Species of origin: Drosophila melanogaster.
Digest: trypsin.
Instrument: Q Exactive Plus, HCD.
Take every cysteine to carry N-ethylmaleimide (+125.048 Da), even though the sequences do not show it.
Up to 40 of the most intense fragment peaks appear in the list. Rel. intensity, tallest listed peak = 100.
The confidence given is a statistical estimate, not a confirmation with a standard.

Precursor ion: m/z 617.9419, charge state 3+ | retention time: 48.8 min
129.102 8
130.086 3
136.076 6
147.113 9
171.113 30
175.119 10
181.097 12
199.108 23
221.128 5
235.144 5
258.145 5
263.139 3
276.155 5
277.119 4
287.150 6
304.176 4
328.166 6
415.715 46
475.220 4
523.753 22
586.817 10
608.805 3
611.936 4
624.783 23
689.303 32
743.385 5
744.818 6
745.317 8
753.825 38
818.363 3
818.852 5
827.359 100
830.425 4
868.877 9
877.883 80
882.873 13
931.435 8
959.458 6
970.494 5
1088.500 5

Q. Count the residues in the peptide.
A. Length: 16 residues.

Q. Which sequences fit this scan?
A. PTFEESDTDGRENAQR, probability 0.99

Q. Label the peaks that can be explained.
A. y1 (175.119); y7 (830.425); y7^2 (415.715); y9^2 (523.753); y11^2 (624.783); y12^2 (689.303); y13^2 (753.825); y14^2 (827.359); y15^2 (877.883); b2 (199.108); b4 (475.220); y13-H2O^2 (744.818); y13-NH3^2 (745.317); y14-NH3^2 (818.852); y15-H2O^2 (868.877); b2-H2O (181.097); b3-H2O (328.166); a2 (171.113); prec-H2O^3 (611.936); internal FE (277.119)

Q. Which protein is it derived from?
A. Large proline-rich protein BAG6 (clone 2.45, B7Z0D3), residues 379 to 394 (other genes whose proteins hold it: 2).

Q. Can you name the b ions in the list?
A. b2 and b4.

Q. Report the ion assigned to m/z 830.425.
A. The ion observed at m/z 830.425 is y7. It represents the last 7 residues (GRENAQR), charge 1+.

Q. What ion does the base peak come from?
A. The signal at m/z 827.359 is annotated y14^2: the last 14 residues (FEESDTDGRENAQR), charge 2+.